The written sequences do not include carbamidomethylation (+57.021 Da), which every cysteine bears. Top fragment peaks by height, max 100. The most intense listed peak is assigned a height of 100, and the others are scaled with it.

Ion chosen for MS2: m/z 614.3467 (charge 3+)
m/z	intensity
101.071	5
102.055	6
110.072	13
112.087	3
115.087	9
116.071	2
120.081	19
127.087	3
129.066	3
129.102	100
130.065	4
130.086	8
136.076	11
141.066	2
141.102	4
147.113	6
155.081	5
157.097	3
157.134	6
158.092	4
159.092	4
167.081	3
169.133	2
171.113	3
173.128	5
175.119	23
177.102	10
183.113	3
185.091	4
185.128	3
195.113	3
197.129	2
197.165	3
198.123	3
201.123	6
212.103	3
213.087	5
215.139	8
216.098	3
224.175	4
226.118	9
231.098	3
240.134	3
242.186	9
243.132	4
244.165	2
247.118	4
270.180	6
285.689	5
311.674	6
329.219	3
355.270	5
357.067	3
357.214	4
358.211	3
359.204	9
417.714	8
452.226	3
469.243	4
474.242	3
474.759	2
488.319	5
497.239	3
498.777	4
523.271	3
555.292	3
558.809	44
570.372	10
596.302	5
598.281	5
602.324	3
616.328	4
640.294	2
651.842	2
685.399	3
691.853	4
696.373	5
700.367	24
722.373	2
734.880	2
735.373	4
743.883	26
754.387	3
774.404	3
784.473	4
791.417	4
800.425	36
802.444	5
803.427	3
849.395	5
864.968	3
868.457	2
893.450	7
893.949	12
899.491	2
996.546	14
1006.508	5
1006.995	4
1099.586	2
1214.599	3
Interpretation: LKLSPADGTRGQEITVR (confidence 99%)
Modifications: none | Calculated mass: 1840.0167 Da | Error: +0.9 ppm | Matched intensity: 34% | Bond coverage: 9 of 16 | Species: Homo sapiens | Measured neutral mass: 1840.018 Da | Residues whose order the peaks leave open: L1-K2, G8-R10, G11-E13, I14-V16
Explained peaks: 175.119 -> y1, 488.319 -> y4, 802.444 -> y7, 558.809 -> y10(2+), 616.328 -> y11(2+), 651.842 -> y12(2+), 700.367 -> y13(2+), 743.883 -> y14(2+), 800.425 -> y15(2+), 242.186 -> b2, 355.270 -> b3, 270.180 -> b5(2+), 158.092 -> y1-NH3, 358.211 -> y3-NH3, 1099.586 -> y10-NH3, 691.853 -> y13-NH3(2+), 734.880 -> y14-H2O(2+), 735.373 -> y14-NH3(2+), 791.417 -> y15-H2O(2+), 224.175 -> b2-H2O, 169.133 -> b3-H2O(2+), 329.219 -> internal KLS, 101.071 -> immonium Q, 102.055 -> immonium E, 112.087 -> immonium R-NH3

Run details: Sample source (organism): Homo sapiens. Conditions of this sample: material: primary fibroblasts; treatment: untreated control; extract: nuclear protein fraction; method: LC-MS/MS Q Exactive, data-dependent, label-free. The proteins had been digested by trypsin. For these spectra the fragmentation method was HCD.